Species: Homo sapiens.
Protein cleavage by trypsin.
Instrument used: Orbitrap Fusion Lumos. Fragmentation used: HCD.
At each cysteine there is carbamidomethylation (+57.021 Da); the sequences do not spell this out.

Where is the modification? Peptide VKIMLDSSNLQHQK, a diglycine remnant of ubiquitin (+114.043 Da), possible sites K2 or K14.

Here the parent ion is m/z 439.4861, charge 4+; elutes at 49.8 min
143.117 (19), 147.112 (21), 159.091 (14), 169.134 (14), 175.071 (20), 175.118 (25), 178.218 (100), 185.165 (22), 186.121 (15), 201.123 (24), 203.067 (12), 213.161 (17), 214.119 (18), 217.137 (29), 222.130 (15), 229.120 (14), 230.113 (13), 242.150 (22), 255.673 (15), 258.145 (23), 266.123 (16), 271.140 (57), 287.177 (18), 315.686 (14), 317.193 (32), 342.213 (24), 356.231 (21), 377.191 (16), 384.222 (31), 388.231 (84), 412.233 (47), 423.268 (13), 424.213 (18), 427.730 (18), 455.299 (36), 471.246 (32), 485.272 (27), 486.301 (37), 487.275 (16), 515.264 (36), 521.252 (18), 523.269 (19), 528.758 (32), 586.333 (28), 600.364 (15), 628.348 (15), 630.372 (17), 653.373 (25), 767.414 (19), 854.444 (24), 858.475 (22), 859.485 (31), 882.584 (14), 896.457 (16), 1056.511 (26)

y3 at 412.233, b3 at 455.299 and y9++ at 528.758: consistent with K2, not with K14. K2 is the modified position, so the peptide reads VK[+114.0429]IMLDSSNLQHQK.

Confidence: almost certain, 99%
Labelled peaks: 147.112 [y1], 258.145 [y2-NH3], 342.213 [b2], 412.233 [y3], 427.730 [y7++], 455.299 [b3], 471.246 [y8++], 523.269 [y4-NH3], 528.758 [y9++], 586.333 [b4], 653.373 [y5], 767.414 [y6], 854.444 [y7], 1056.511 [y9]